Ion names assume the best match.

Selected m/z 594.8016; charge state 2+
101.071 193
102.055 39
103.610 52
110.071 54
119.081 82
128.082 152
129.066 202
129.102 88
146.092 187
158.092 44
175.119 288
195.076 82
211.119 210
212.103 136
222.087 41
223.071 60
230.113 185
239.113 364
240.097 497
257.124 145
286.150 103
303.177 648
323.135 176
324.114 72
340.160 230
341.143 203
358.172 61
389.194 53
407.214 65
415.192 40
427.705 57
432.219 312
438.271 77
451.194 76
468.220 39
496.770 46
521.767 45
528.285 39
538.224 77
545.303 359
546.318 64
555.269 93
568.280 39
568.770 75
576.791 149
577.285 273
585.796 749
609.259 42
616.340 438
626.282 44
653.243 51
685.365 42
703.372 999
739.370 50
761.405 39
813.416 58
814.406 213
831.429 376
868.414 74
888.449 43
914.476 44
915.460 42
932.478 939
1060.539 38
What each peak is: 175.119 y1 +R, 303.177 y2 +Q, 432.219 y3 +E, 545.303 y4 +L, 616.340 y5 +A, 703.372 y6 +S, 831.429 y7 +Q, 932.478 y8 +T, 1060.539 y9 +Q, 257.124 b2 +QQ, 358.172 b3 +T, 158.092 y1-17, 286.150 y2-17, 415.192 y3-17, 685.365 y6-18, 813.416 y7-18, 814.406 y7-17, 407.214 y7-18^2+, 914.476 y8-18, 915.460 y8-17, 521.767 y9-18^2+, 239.113 b2-18, 240.097 b2-17, 340.160 b3-18, 341.143 b3-17, 468.220 b4-18, 739.370 b7-18, 868.414 b8-18, 101.071 a1, 585.796 p-18^2+, 212.103 internal QT-18, 230.113 internal QT, 102.055 Imm-E
Candidates:
  QQTQSALEQR (99%)
Modified residues: none
Error: -0.7 ppm
Cleavages seen: 9 of 9
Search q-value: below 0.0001
Precursor neutral mass: 1187.589 Da

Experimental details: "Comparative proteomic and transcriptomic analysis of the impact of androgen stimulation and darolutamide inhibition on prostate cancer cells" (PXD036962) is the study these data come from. This sample is of Homo sapiens origin. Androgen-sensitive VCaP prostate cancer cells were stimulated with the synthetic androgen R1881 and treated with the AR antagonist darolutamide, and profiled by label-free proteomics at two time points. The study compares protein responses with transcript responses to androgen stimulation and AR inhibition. Recorded for this sample: strain: VCaP; material: prostate cancer cell line. Cleaved with trypsin. Fragmentation by HCD; spectra measured on Q Exactive Plus.